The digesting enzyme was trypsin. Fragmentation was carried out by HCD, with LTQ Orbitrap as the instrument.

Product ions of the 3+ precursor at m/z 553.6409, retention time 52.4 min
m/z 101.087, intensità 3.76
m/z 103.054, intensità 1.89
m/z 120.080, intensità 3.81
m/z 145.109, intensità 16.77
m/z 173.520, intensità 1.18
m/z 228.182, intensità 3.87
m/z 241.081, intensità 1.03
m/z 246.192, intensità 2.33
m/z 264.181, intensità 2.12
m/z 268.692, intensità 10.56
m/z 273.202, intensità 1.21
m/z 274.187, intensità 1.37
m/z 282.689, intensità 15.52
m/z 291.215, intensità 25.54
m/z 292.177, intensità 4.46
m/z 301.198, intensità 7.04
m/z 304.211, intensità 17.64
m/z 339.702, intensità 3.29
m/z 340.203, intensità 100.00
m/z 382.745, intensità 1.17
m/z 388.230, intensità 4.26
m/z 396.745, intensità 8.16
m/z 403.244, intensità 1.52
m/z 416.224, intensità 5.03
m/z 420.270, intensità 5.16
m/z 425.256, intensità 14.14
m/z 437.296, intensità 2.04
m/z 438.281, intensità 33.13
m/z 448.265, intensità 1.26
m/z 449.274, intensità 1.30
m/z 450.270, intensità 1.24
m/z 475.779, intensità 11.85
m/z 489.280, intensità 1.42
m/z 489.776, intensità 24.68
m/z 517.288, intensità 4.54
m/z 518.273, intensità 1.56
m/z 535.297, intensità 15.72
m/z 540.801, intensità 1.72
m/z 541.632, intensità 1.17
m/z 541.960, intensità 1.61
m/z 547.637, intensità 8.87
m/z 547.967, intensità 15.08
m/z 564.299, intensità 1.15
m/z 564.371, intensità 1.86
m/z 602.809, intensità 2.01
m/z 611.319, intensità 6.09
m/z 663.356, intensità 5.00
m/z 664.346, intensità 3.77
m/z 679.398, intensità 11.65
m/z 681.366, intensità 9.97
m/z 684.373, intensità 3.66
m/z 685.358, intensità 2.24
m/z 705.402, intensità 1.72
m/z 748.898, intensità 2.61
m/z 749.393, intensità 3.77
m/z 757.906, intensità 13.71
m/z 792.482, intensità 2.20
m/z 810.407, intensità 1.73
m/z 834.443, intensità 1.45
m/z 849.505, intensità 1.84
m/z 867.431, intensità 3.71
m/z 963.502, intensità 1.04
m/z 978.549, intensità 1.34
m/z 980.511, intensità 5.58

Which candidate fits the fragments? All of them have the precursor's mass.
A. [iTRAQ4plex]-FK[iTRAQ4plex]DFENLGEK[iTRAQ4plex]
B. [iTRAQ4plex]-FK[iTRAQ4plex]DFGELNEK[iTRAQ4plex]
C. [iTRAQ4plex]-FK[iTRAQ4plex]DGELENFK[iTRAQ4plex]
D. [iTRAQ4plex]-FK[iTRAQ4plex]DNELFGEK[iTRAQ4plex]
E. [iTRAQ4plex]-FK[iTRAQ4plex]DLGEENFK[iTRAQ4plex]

The answer is [iTRAQ4plex]-FK[iTRAQ4plex]DLGEENFK[iTRAQ4plex], option E. Looking at matched b and y ions, we get 8 for A, 8 for B, 13 for C, 8 for D and 19 for E.

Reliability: 0.99
Ion assignments:
120.08 → imm(F)
145.11 → tag ion
264.18 → a1
273.20 → y1-H2O
274.19 → y1-NH3
282.69 → b2²⁺
291.22 → y1
292.18 → b1
340.20 → b3²⁺
388.23 → b4-NH3²⁺
396.75 → b4²⁺
420.27 → y2-H2O
425.26 → b5²⁺
438.28 → y2
489.78 → b6²⁺
535.30 → y3-NH3
547.64 → p-H2O³⁺
547.97 → p-NH3³⁺
564.37 → b2
602.81 → b8-NH3²⁺
611.32 → b8²⁺
663.36 → y4-H2O
664.35 → y4-NH3
679.40 → b3
681.37 → y4
684.37 → y9²⁺
792.48 → b4
810.41 → y5
849.51 → b5
867.43 → y6
978.55 → b6
980.51 → y7